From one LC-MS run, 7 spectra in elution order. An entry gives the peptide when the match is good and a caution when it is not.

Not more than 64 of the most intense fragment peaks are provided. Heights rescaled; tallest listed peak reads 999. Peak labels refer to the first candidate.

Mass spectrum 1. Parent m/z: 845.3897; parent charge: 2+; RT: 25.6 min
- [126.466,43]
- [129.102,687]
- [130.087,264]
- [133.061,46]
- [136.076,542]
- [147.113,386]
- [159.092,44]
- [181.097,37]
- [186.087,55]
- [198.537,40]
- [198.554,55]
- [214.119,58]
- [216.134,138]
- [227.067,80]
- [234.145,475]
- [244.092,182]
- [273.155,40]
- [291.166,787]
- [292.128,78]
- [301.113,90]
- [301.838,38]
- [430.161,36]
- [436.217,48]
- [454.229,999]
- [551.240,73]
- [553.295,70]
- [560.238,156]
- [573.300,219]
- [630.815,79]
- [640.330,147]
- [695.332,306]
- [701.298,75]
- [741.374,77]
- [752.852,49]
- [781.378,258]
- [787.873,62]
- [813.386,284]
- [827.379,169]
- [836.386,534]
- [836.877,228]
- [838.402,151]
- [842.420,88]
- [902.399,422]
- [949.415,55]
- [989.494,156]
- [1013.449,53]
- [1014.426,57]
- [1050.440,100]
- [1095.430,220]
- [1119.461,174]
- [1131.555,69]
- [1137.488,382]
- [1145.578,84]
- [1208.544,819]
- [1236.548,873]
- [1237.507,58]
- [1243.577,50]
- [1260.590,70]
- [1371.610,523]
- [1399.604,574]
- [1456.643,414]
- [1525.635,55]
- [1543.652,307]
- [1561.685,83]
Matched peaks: 147.113 is y1, 234.145 is y2, 291.166 is y3, 454.229 is y4, 553.295 is y5, 640.330 is y6, 741.374 is y7, 842.420 is y8, 989.494 is y9, 1145.578 is y10, 573.300 is y10++, 630.815 is y11++, 695.332 is y12++, 752.852 is y13++, 186.087 is b2, 301.113 is b3, 430.161 is b4, 701.298 is b6, 949.415 is b8, 1050.440 is b9, 1137.488 is b10, 1236.548 is b11, 1399.604 is b12, 1456.643 is b13, 1543.652 is b14, 129.102 is y1-H2O, 130.087 is y1-NH3, 216.134 is y2-H2O, 273.155 is y3-H2O, 436.217 is y4-H2O, 1243.577 is y11-NH3, 1119.461 is b10-H2O, 560.238 is b10-H2O++, 1525.635 is b14-H2O, 1208.544 is a11, 1371.610 is a12, 836.386 is precursor-H2O++, 836.877 is precursor-NH3++, 136.076 is imm. Y
Best match: ANDEDRFTTSVYGSK
Assignment confidence: 0.99
Calculated mass: 1688.7642 Da
Mass error: +0.4 ppm
Bonds covered: 13 of 14
Protein match: Glutamate decarboxylase (SMACR_12755, A0A8S8ZNC3)
Neutral mass: 1688.765 Da

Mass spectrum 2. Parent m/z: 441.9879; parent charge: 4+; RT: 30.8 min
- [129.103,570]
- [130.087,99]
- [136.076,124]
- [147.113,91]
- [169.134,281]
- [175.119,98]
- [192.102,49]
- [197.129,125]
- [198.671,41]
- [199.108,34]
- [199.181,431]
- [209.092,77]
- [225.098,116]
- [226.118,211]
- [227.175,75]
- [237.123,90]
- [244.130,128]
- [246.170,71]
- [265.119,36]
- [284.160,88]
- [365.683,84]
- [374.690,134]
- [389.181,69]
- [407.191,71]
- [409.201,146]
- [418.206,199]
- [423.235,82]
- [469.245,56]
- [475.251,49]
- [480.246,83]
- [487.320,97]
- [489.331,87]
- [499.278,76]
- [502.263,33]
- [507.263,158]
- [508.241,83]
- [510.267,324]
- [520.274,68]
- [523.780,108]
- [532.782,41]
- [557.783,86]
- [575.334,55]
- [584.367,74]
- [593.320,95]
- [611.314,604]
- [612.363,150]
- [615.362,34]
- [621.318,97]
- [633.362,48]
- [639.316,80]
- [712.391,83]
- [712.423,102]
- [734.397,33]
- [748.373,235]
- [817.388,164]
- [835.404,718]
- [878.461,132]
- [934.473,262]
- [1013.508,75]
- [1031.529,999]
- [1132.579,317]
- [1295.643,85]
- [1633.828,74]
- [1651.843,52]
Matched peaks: 175.119 is y1, 423.235 is y3, 510.267 is y4, 611.314 is y5, 748.373 is y6, 374.690 is y6++, 835.404 is y7, 418.206 is y7++, 934.473 is y8, 1031.529 is y9, 1132.579 is y10, 1295.643 is y11, 475.251 is y12+++, 1651.843 is y14, 227.175 is b2, 633.362 is b5, 365.683 is y6-H2O++, 817.388 is y7-H2O, 409.201 is y7-H2O++, 1013.508 is y9-H2O, 507.263 is y9-H2O++, 557.783 is y10-H2O++, 639.316 is y11-H2O++, 1633.828 is y14-H2O, 199.181 is a2, 169.134 is PV-CO internal, 197.129 is PV internal, 199.108 is TP internal, 225.098 is SH internal, 237.123 is YT-CO internal, 244.130 is DK internal, 265.119 is YT internal, 284.160 is PVS internal, 407.191 is DKY internal, 508.241 is DKYT internal, 520.274 is LDKY internal, 136.076 is imm. Y
Best match: LLDKYTPVSHTSTFR
Assignment confidence: 0.99
Calculated mass: 1763.9206 Da
Mass error: +1.1 ppm
Bonds covered: 13 of 14
Protein match: Autophagy-related protein 3 (SMACR_05399, A0A8S8ZMV5)
Neutral mass: 1763.922 Da

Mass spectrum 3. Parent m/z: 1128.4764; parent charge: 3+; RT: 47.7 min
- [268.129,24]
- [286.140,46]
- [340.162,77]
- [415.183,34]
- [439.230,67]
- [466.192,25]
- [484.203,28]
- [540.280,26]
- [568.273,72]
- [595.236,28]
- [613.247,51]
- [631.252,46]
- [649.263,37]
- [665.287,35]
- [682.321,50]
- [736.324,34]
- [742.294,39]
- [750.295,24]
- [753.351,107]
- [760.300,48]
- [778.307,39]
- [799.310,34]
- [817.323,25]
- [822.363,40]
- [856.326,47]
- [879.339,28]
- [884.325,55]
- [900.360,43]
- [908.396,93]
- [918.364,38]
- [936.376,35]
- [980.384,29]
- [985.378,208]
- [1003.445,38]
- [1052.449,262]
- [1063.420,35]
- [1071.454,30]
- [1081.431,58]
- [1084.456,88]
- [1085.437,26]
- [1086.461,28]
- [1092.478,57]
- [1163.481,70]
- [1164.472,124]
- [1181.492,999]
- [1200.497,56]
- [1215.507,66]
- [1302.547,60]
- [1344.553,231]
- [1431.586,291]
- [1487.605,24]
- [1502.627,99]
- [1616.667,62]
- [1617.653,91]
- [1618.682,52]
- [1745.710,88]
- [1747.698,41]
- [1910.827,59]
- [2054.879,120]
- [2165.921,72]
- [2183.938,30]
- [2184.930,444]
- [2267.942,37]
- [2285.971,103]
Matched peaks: 884.325 is y5, 985.378 is y6, 1084.456 is y7, 1181.492 is y8, 1344.553 is y9, 1431.586 is y10, 1502.627 is y11, 1616.667 is y12, 1745.710 is y13, 2183.938 is y18, 1092.478 is y18++, 649.263 is b6, 778.307 is b7, 936.376 is b9, 1200.497 is b11, 1163.481 is y8-H2O, 1164.472 is y8-NH3, 2165.921 is y18-H2O, 2267.942 is y19-NH3, 1215.507 is y20-H2O++, 286.140 is b3-H2O, 415.183 is b4-H2O, 631.252 is b6-H2O, 760.300 is b7-H2O, 817.323 is b8-H2O, 918.364 is b9-H2O, 1081.431 is b10-H2O, 2184.930 is b21-H2O, 340.162 is PGAN internal, 439.230 is PGANV internal, 568.273 is PGANVE internal
Best match: TTTESEEGTYTPGANVENASYPVTTC[+305.0682]AER
Assignment confidence: 0.35
Could also be: something unlisted (prob. 0.65)
Neutral mass: 3382.407 Da

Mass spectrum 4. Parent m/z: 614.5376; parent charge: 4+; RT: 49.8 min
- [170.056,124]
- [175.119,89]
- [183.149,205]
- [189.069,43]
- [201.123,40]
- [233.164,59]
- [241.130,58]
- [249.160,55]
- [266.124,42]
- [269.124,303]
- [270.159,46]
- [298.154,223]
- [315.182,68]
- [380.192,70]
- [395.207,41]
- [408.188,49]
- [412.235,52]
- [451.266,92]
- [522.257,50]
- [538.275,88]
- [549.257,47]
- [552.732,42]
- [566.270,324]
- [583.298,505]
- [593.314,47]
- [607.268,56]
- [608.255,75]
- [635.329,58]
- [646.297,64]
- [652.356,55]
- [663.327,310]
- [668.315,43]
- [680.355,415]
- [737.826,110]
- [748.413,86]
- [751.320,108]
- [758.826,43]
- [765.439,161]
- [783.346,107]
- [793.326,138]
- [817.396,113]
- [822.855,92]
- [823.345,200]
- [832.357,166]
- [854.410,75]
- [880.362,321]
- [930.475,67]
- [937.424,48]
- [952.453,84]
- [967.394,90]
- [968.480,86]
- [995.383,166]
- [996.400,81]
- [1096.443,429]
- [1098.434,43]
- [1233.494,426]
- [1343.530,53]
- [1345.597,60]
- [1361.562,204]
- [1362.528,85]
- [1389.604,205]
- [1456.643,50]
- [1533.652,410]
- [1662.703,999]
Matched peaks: 175.119 is y1, 793.326 is y4, 880.362 is y5, 995.383 is y6, 1096.443 is y7, 1233.494 is y8, 1361.562 is y10, 737.826 is y11++, 1662.703 is y13, 315.182 is b2, 412.235 is b3, 583.298 is b5, 680.355 is b6, 608.255 is y8-H2O++, 1343.530 is y10-H2O, 1456.643 is y11-H2O, 822.855 is y13-H2O++, 823.345 is y13-NH3++, 298.154 is b2-NH3, 395.207 is b3-NH3, 566.270 is b5-NH3, 663.327 is b6-NH3, 652.356 is a6, 189.069 is GM internal, 266.124 is GAH internal, 269.124 is PGN internal
Best match: WKPGNPIGMIGAHTDSPC[+305.0682]LR
Assignment confidence: 0.85
Could also be: something unlisted (prob. 0.15)
Calculated mass: 2454.1243 Da
Mass error: -1.2 ppm
Bonds covered: 13 of 19
Protein match: aspartyl aminopeptidase (SMACR_08078, A0A8S8ZSI8)
Neutral mass: 2454.121 Da

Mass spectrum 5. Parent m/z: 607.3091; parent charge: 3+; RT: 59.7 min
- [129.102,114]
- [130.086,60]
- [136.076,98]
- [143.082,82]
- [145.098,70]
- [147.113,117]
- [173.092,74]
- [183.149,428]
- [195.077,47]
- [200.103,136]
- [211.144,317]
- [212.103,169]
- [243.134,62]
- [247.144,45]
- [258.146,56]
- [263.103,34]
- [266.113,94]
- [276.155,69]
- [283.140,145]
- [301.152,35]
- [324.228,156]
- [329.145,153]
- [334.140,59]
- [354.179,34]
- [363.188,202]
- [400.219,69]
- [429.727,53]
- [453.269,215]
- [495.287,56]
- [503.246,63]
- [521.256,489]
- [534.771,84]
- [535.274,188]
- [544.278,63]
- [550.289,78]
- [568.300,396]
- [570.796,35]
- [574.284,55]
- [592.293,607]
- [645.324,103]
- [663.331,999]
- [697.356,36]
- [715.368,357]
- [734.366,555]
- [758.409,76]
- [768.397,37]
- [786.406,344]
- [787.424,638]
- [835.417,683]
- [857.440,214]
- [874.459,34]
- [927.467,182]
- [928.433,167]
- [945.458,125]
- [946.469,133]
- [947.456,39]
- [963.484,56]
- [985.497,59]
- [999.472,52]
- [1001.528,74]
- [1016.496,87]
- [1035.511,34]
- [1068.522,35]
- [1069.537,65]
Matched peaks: 147.113 is y1, 276.155 is y2, 363.188 is y3, 521.256 is y5, 592.293 is y6, 663.331 is y7, 734.366 is y8, 835.417 is y9, 963.484 is y10, 211.144 is b2, 324.228 is b3, 453.269 is b4, 568.300 is b5, 715.368 is b6, 786.406 is b7, 857.440 is b8, 985.497 is b9, 129.102 is y1-H2O, 130.086 is y1-NH3, 258.146 is y2-H2O, 173.092 is y3-H2O++, 503.246 is y5-H2O, 574.284 is y6-H2O, 645.324 is y7-H2O, 945.458 is y10-H2O, 1016.496 is y11-H2O, 544.278 is y12-H2O++, 550.289 is b5-H2O, 697.356 is b6-H2O, 768.397 is b7-H2O, 1068.522 is b10-H2O, 183.149 is a2, 758.409 is a7, 143.082 is AA internal, 200.103 is AQ internal, 243.134 is LE internal, 263.103 is DF internal, 283.140 is AQT-H2O internal, 301.152 is AQT internal, 334.140 is DFA internal, 946.469 is y10-H2O isotope
Best match: PLLEDFAAQTAAAGTSEK
Assignment confidence: 0.99
Calculated mass: 1818.9000 Da
Mass error: +3.0 ppm
Bonds covered: 15 of 17
Protein match: SLY1 protein (SMACR_07829, A0A8S8ZNL5)
Neutral mass: 1818.905 Da

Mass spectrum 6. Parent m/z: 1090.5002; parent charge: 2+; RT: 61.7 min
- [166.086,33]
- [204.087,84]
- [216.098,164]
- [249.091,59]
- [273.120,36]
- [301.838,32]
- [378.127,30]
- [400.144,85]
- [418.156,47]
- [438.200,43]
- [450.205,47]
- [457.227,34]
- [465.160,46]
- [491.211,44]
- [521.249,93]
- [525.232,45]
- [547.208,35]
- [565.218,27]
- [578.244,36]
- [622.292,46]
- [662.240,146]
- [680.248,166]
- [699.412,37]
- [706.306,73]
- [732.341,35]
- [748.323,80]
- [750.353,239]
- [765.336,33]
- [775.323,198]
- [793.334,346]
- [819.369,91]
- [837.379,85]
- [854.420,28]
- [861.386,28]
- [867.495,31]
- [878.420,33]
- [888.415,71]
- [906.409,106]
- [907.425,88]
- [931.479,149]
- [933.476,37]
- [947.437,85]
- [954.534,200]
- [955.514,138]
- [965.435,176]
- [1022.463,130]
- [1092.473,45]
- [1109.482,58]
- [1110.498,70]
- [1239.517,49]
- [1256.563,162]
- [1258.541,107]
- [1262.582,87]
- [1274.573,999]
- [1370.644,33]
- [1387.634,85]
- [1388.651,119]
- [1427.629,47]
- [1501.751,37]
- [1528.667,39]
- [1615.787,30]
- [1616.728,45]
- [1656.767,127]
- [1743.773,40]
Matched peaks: 166.086 is y1, 438.200 is y4, 525.232 is y5, 1274.573 is y12, 1387.634 is y13, 1615.787 is y15, 216.098 is b3, 418.156 is b5, 565.218 is b6, 680.248 is b7, 793.334 is b8, 906.409 is b9, 1256.563 is y12-H2O, 1370.644 is y13-NH3, 400.144 is b5-H2O, 547.208 is b6-H2O, 662.240 is b7-H2O, 775.323 is b8-H2O, 888.415 is b9-H2O, 819.369 is b16-H2O++, 765.336 is a8, 878.420 is a9, 273.120 is SQG internal, 378.127 is DFD internal, 450.205 is PSHQ internal, 465.160 is SDFD internal, 491.211 is DFDL internal, 521.249 is PSHQA internal, 622.292 is PSHQAT internal
Best match: SGASDFDLIPSHQATQSQGSF
Assignment confidence: 0.90
Calculated mass: 2178.9818 Da
Mass error: +1.9 ppm
Bonds covered: 9 of 20
Protein match: EDE1 protein (SMACR_08160, A0A8S8ZCT8)
Neutral mass: 2178.986 Da

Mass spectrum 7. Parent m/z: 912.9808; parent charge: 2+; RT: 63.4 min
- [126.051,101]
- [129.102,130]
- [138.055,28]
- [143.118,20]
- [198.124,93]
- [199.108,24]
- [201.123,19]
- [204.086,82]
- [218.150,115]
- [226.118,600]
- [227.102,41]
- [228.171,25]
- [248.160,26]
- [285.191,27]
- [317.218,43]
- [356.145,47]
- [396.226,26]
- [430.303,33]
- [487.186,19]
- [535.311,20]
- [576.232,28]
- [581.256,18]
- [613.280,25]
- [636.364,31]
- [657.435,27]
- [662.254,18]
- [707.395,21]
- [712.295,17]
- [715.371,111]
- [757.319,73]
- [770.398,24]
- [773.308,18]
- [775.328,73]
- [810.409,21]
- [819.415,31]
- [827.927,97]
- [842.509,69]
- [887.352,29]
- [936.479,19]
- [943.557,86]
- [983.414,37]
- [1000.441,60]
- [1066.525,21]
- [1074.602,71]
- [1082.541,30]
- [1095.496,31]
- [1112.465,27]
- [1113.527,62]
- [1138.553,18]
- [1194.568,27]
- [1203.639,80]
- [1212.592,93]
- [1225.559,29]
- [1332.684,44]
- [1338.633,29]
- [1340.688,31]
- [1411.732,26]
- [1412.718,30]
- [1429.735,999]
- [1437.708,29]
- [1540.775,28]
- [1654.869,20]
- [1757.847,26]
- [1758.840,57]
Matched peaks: 218.150 is y2, 317.218 is y3, 430.303 is y4, 657.435 is y6, 842.509 is y8, 943.557 is y9, 1074.602 is y10, 1203.639 is y11, 1332.684 is y12, 1429.735 is y13, 715.371 is y13++, 827.927 is y15++, 396.226 is b4, 201.123 is y2-NH3, 1411.732 is y13-H2O, 1412.718 is y13-NH3, 1540.775 is y14-NH3, 770.398 is y14-H2O++, 819.415 is y15-NH3++, 143.118 is a2, 198.124 is PQ-CO internal, 199.108 is PE-CO internal, 226.118 is PQ internal, 227.102 is PE internal, 228.171 is VK internal, 356.145 is PEE internal, 487.186 is PEEM internal, 581.256 is PQPEE internal, 712.295 is PQPEEM internal
Best match: GLPQPEEMTGQNLLVKA
Assignment confidence: 0.99
Calculated mass: 1823.9451 Da
Mass error: +1.0 ppm
Bonds covered: 11 of 16
Protein match: 2,3-bisphosphoglycerate-independent phosphoglycerate mutase (SMACR_03693, A0A8S9A4J1)
Neutral mass: 1823.947 Da

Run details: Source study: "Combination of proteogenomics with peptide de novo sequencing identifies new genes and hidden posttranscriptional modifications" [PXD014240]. The sample under study is from Sordaria macrospora. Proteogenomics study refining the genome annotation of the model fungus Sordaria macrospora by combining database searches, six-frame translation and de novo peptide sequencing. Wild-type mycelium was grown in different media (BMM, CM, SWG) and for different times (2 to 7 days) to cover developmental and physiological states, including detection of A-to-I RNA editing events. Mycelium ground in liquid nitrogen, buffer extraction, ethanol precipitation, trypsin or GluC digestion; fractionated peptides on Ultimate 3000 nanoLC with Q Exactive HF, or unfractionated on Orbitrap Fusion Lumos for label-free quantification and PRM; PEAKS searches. Recorded for this sample: strain: R19027 (wild type); genotype: wild type; genome: PRJNA391581; material: mycelium; time: 7 days; medium: BMM liquid medium; method: trypsin digestion, pH 8. The protease here was trypsin.